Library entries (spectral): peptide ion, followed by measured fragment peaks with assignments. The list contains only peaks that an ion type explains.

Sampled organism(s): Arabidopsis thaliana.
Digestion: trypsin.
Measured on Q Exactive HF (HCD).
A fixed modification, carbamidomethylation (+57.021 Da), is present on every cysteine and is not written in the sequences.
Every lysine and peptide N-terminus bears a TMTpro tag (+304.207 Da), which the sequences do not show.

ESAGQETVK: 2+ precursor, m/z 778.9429
451.32   100 <y(1)>
434.26   84 <b(1)>
906.46   55 <b(6)>
1007.50   46 <b(7)>
592.33   39 <b(3)>
305.21   39 <whole tag>
651.43   38 <y(3)>
521.29   33 <b(2)>
649.35   29 <b(4)>
550.39   21 <y(2)>
Match probability: 0.99

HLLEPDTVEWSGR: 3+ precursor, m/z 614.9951
442.27   100 <b(1)>
555.36   37 <b(2)>
834.41   24 <y(7)>
110.07   22 <immonium H>
634.29   22 <y(5)>
305.21   21 <whole tag>
505.25   21 <y(4)>
221.64   19 <b(1)^2+>
414.28   18 <a(1)>
278.18   17 <b(2)^2+>
213.09   15 <internal PD>
949.44   14 <y(8)>
175.12   13 <y(1)>
668.44   11 <b(3)>
733.36   11 <y(6)>
314.13   10 <internal PDT>
797.48   10 <b(4)>
319.17   7 <y(3)>
185.09   7 <internal PD-CO>
527.36   7 <a(2)>
159.09   7 <immonium W>
102.06   6 <immonium E>
296.12   6 <internal PDT-H2O>
158.09   6 <y(1)-NH3>
399.25   5 <b(4)^2+>
334.72   5 <b(3)^2+>
201.12   4 <internal TV>
217.08   4 <internal DT>
112.09   4 <immonium R-NH3>
302.15   4 <y(3)-NH3>
173.13   4 <internal TV-CO>
232.14   4 <y(2)>
488.22   3 <y(4)-NH3>
199.07   3 <internal DT-H2O>
931.43   3 <y(8)-H2O>
542.25   3 <internal PDTVE>
640.45   2 <a(3)>
189.09   2 <internal DT-CO>
183.11   2 <internal TV-H2O>
769.49   2 <a(4)>
596.34   2 <b(8)-H2O^2+>
Match probability: 0.99

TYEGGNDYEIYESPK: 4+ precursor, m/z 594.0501
451.32   100 <y(1)>
102.06   37 <immonium E>
136.08   36 <immonium Y>
548.37   24 <y(2)>
305.21   17 <whole tag>
274.69   12 <y(2)^2+>
569.32   9 <b(2)>
406.26   8 <b(1)>
1041.48   5 <b(7)>
635.41   3 <y(3)>
Match probability: 0.98

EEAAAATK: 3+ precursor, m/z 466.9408
451.32   100 <y(1)>
634.34   77 <b(3)>
705.37   54 <b(4)>
563.30   50 <b(2)>
305.21   44 <whole tag>
552.37   33 <y(2)>
102.06   33 <immonium E>
434.26   25 <b(1)>
605.39   12 <y(3)-H2O>
623.41   11 <y(3)>
606.34   10 <a(3)>
677.38   8 <a(4)>
303.20   7 <y(3)-H2O^2+>
535.31   5 <a(2)>
Match probability: 0.99